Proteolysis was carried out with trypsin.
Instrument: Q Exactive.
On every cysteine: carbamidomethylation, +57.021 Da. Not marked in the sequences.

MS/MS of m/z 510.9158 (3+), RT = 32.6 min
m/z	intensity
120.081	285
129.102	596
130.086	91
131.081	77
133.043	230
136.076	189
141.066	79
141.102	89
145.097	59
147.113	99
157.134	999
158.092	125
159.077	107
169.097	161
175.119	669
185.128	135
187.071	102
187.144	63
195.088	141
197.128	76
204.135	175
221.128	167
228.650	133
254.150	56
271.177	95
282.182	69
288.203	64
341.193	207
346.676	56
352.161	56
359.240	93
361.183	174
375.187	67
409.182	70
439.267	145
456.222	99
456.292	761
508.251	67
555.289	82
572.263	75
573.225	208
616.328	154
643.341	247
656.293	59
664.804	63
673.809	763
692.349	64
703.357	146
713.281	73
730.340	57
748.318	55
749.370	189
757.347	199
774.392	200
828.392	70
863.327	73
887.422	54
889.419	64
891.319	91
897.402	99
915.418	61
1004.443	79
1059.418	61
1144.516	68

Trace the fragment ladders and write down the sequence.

For the precursor at m/z 510.9158 in charge state 3+, the neutral mass is 1529.726 Da.

y series | from C-terminus | start H2O + H+ (19.018):
y1 175.119: +156.101 = R
y2 288.203: +113.084 = L/I
y3 359.240: +71.037 = A
y4 456.292: +97.052 = P
y5 616.328: +160.036 = C(+57.02)
y6 703.357: +87.029 = S
y7 774.392: +71.035 = A
y8 889.419: +115.027 = D
y9 1004.443: +115.024 = D
Whole peptide (MH+) minus the last y ion: 526.29 = an unresolved gap

The b-ion series, read from the N-terminus, with a start of 1.007 (one proton):
b2 185.128: +184.121 = maybe A + L/I; order not shown
b? 757.347: +572.219 = an unresolved gap
b? 828.392: +71.045 = A
b? 915.418: +87.026 = S

Joining the ladders at b 185.128 and y 1004.443: 342.17 = maybe R + W; order not shown

These singly charged ions give only part of the sequence: <gap 184.121><gap 342.17>DDASCPALR. Any L could be I.

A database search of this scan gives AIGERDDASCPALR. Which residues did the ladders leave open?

The gap of 184.121 is AI, calculated 184.121.
The gap of 342.17 is GER, calculated 342.165.
Total: 1529.726 Da calculated, 1529.726 Da from the precursor.

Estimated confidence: confident, 99%
Explained peaks:
  131.08 AS-CO internal
  133.04 imm. C(cam)
  141.07 AS-H2O internal
  141.10 PA-CO internal
  157.13 a(2)
  158.09 y(1)-NH3
  159.08 AS internal
  169.10 PA internal
  175.12 y(1)
  185.13 b(2)
  187.07 GE internal
  228.65 y(4)²⁺
  271.18 y(2)-NH3
  282.18 PAL internal
  288.20 y(2)
  359.24 y(3)
  439.27 y(4)-NH3
  456.29 y(4)
  572.26 y(10)-NH3²⁺
  616.33 y(5)
  664.80 y(12)-H2O²⁺
  673.81 y(12)²⁺
  703.36 y(6)
  757.35 b(7)
  774.39 y(7)
  828.39 b(8)
  887.42 a(9)
  889.42 y(8)
  897.40 b(9)-H2O
  915.42 b(9)
  1004.44 y(9)